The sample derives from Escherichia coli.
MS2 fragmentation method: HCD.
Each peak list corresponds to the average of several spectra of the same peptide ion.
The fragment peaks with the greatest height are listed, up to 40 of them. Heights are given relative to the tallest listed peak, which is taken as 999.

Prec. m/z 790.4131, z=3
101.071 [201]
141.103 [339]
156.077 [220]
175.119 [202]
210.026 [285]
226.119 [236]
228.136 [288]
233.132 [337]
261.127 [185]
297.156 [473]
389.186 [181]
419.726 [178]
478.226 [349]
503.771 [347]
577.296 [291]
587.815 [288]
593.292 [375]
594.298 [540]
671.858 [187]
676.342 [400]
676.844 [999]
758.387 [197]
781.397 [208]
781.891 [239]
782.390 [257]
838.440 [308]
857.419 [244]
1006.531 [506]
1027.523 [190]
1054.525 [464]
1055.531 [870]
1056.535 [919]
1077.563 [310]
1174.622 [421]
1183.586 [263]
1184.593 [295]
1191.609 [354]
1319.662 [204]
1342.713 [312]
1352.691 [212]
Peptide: FGQGEAAPVVAPAPAPAPEVQTKH
Conf.: fairly high
Alternative assignments: nothing close
Modified residues: none; Elemental formula: C107H165N29O32; Theoretical neutral mass: 2368.2175 Da; Matched intensity: 27%; Cleavages seen: 7 of 23; From protein: Outer membrane protein A (ompA, P0A910); Order taken from the database: F1-V9, V10-A11, P12-A13, P16-A17, P18-K23
Fragment matches:
101.071 [201] (immonium Q)
141.103 [339] (?)
156.077 [220] (y1)
175.119 [202] (?)
210.026 [285] (?)
226.119 [236] (?)
228.136 [288] (?)
233.132 [337] (?)
261.127 [185] (?)
297.156 [473] (?)
389.186 [181] (?)
419.726 [178] (y7++)
478.226 [349] (?)
503.771 [347] (y9++)
577.296 [291] (?)
587.815 [288] (y11++)
593.292 [375] (?)
594.298 [540] (?)
671.858 [187] (y13++)
676.342 [400] (?)
676.844 [999] (?)
758.387 [197] (?)
781.397 [208] (?)
781.891 [239] (?)
782.390 [257] (?)
838.440 [308] (y7)
857.419 [244] (b9)
1006.531 [506] (y9)
1027.523 [190] (b11)
1054.525 [464] (?)
1055.531 [870] (?)
1056.535 [919] (?)
1077.563 [310] (y10)
1174.622 [421] (y11)
1183.586 [263] (?)
1184.593 [295] (?)
1191.609 [354] (?)
1319.662 [204] (?)
1342.713 [312] (y13)
1352.691 [212] (?)